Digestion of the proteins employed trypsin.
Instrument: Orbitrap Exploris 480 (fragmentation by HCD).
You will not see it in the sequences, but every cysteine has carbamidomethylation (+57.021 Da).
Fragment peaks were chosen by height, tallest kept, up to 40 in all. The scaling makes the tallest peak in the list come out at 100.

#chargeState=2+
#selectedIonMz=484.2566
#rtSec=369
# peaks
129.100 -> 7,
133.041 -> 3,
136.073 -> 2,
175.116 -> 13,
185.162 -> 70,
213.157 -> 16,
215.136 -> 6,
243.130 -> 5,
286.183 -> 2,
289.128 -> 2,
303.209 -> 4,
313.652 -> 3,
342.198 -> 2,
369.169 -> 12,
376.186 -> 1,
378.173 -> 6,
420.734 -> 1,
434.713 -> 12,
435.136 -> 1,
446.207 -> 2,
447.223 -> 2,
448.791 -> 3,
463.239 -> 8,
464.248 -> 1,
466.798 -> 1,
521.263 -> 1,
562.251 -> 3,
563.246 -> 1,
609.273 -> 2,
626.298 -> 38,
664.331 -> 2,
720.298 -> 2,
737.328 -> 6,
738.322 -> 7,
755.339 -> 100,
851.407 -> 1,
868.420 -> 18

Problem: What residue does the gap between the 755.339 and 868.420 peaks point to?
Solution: For a gap of 113.081, the match is leucine or isoleucine (L/I), with residue mass 113.084.

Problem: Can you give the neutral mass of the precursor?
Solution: Neutral mass: 966.499 Da; formula: (m/z − 1.00728) × 2.

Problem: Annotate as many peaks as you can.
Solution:
133.04	immonium C(cam)
136.07	immonium Y
175.12	y1
185.16	a2
213.16	b2
215.14	internal-IE-CO
243.13	internal-IE
286.18	y2-NH3
289.13	internal-CK
303.21	y2
313.65	y4++
342.20	b3
369.17	y5-H2O++
378.17	y5++
434.71	y6++
446.21	y3-NH3
463.24	y3
609.27	y4-NH3
626.30	y4
737.33	y5-H2O
755.34	y5
868.42	y6

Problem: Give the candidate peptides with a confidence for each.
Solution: VIEYCKR [secure]